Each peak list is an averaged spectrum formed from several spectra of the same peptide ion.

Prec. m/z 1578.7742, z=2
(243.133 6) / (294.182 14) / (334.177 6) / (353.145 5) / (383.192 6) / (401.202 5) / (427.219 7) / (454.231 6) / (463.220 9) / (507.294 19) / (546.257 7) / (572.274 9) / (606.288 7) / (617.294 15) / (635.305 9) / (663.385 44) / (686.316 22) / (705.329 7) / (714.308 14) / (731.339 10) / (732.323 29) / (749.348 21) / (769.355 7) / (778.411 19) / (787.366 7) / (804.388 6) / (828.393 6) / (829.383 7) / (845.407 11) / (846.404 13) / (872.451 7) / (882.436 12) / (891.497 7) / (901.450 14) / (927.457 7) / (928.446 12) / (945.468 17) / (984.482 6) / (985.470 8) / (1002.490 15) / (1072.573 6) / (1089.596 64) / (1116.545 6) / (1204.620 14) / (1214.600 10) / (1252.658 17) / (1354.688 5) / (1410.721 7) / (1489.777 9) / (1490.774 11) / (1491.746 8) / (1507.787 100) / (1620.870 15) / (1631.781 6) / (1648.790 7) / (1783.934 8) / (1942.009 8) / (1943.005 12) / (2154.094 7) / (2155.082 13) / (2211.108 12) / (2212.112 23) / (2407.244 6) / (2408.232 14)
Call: YGLETAN[+0.9840]PVGPDGTYLPGTYPTLDGVNVFK
Confidence: 99%
Modifications: deamidation on N7
Chemical formula: C145H214N32O47
Monoisotopic mass: 3155.5339 Da
Matched intensity: 67%
Bonds covered: 18 of 29
From protein: Isoleucine--tRNA ligase (ileS, P00956)
Species: Escherichia coli
Residues the ladder does not order: Y1-L3, T5-A6, P8-V9, P11-D12, G13-T14, G18-T19, P21-T22, G25-V26, N27-V28, F29-K30
Peak identities:
(243.133 6) <LE internal> / (294.182 14) <y2> / (334.177 6) <b3> / (353.145 5) <n/a> / (383.192 6) <AN[+0.9840]PV internal> / (401.202 5) <GLET internal> / (427.219 7) <PTLD internal> / (454.231 6) <n/a> / (463.220 9) <b4> / (507.294 19) <y4> / (546.257 7) <b5-H2O> / (572.274 9) <n/a> / (606.288 7) <n/a> / (617.294 15) <b6-H2O> / (635.305 9) <b6> / (663.385 44) <y6> / (686.316 22) <n/a> / (705.329 7) <n/a> / (714.308 14) <n/a> / (731.339 10) <n/a> / (732.323 29) <b7-H2O> / (749.348 21) <n/a> / (769.355 7) <n/a> / (778.411 19) <y7> / (787.366 7) <n/a> / (804.388 6) <n/a> / (828.393 6) <n/a> / (829.383 7) <b8-H2O> / (845.407 11) <n/a> / (846.404 13) <n/a> / (872.451 7) <n/a> / (882.436 12) <n/a> / (891.497 7) <y8> / (901.450 14) <n/a> / (927.457 7) <n/a> / (928.446 12) <b9-H2O> / (945.468 17) <n/a> / (984.482 6) <n/a> / (985.470 8) <b10-H2O> / (1002.490 15) <n/a> / (1072.573 6) <y10-NH3> / (1089.596 64) <y10> / (1116.545 6) <n/a> / (1204.620 14) <n/a> / (1214.600 10) <n/a> / (1252.658 17) <y11> / (1354.688 5) <n/a> / (1410.721 7) <y13> / (1489.777 9) <y14-H2O> / (1490.774 11) <y14-H2O isotope> / (1491.746 8) <n/a> / (1507.787 100) <y14> / (1620.870 15) <y15> / (1631.781 6) <b16-H2O> / (1648.790 7) <n/a> / (1783.934 8) <y16> / (1942.009 8) <y18> / (1943.005 12) <y18 isotope> / (2154.094 7) <y20> / (2155.082 13) <y20 isotope> / (2211.108 12) <y21> / (2212.112 23) <y21 isotope> / (2407.244 6) <y23> / (2408.232 14) <y23 isotope>

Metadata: Source organism: Escherichia coli. How were the ions fragmented? By HCD.